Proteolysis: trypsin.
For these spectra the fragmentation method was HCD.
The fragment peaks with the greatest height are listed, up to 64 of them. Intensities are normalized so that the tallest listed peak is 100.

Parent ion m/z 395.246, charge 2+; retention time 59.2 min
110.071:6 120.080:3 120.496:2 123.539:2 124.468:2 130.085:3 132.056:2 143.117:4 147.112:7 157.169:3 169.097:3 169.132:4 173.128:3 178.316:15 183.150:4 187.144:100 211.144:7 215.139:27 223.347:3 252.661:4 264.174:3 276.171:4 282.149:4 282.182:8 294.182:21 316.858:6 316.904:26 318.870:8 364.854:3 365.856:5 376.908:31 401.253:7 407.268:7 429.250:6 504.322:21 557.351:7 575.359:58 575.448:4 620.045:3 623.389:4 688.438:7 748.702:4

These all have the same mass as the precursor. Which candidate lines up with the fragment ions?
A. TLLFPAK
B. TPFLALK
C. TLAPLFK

Best fit: C

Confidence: secure
Assignments: [(187.144, "a2"), (575.359, "y5"), (215.139, "b2"), (294.182, "y2"), (504.322, "y4"), (282.182, "int LAP"), (211.144, "int PL"), (688.438, "y6"), (407.268, "y3"), (147.112, "y1"), (429.250, "int APLF"), (252.661, "y4²⁺"), (183.150, "int PL-CO"), (276.171, "y2-H2O"), (169.097, "int AP"), (120.080, "Imm-F"), (130.085, "y1-NH3")]